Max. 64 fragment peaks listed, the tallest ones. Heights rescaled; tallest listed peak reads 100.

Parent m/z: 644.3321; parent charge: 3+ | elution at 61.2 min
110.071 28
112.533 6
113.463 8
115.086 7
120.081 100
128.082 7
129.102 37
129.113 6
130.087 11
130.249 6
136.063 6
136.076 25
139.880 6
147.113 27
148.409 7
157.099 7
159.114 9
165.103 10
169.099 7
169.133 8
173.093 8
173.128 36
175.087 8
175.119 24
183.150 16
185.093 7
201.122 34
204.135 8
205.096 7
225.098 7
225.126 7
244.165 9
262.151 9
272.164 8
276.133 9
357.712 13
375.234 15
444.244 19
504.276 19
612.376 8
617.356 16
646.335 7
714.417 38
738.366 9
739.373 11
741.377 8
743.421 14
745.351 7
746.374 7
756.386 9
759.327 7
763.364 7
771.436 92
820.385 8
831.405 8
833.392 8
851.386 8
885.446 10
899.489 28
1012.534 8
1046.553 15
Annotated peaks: 175.119 y1, 262.151 y2, 375.234 y3, 504.276 y4, 617.356 y5, 714.417 y6, 357.712 y6^2+, 771.436 y7, 899.489 y8, 1046.553 y9, 201.122 b2, 272.164 b3, 756.386 b7, 885.446 b8, 738.366 b7-18, 739.373 b7-17, 173.128 a2, 244.165 a3, 276.133 int(FQ), 120.081 F immonium, 129.113 R immonium
Interpretation: SLAEQNLEFQGPLEISR - very high
Modifications: none
Molecular formula: C84H135N23O29
Monoisotopic mass: 1929.9796 Da
Precursor mass error: -2.7 ppm
Share of listed intensity explained: 55%
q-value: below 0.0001
From protein: Vacuolar protein sorting-associated protein 37C (Vps37c, Q8R105)
Location: 48-64

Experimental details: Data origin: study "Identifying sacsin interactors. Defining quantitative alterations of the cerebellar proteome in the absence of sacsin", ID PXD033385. Species listed for the study: Homo sapiens and Mus musculus. Experimental condition: strain: C57BL/6; material: cerebellum; genotype: wild type; extract: whole tissue lysate (8 M urea); method: Orbitrap Exploris 480. Protein digestion was performed with trypsin. These are HCD spectra.